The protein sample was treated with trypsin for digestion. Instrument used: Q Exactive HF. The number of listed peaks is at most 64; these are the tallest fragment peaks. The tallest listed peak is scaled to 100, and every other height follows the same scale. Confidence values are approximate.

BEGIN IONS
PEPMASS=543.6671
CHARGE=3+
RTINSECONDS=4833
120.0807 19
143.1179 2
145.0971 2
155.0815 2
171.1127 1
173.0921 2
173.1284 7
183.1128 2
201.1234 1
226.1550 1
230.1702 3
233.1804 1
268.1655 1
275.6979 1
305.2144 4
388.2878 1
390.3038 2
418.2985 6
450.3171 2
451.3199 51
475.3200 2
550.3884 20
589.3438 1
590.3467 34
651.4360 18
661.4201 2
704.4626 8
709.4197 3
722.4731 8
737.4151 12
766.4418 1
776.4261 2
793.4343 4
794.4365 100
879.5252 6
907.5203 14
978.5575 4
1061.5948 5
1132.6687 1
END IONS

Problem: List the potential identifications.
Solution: [+304.2071]-IGDFGLATVK[+304.2071] - firm

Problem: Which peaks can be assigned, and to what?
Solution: 120.0807 [imm. F], 143.1179 [internal GL-CO], 145.0971 [internal AT-CO], 155.0815 [internal AT-H2O], 171.1127 [internal GL], 173.0921 [internal AT], 173.1284 [internal TV-CO], 183.1128 [internal TV-H2O], 201.1234 [internal TV], 275.6979 [y2(2+)], 305.2144 [intact tag], 390.3038 [a1], 418.2985 [b1], 451.3199 [y1], 475.3200 [b2], 550.3884 [y2], 590.3467 [b3], 651.4360 [y3], 704.4626 [y4-H2O], 709.4197 [a4], 722.4731 [y4], 737.4151 [b4], 766.4418 [a5], 776.4261 [b5-H2O], 794.4365 [b5], 879.5252 [a6], 907.5203 [b6], 978.5575 [b7], 1061.5948 [b8-H2O]

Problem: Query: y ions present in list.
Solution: y1, y2, y3 and y4.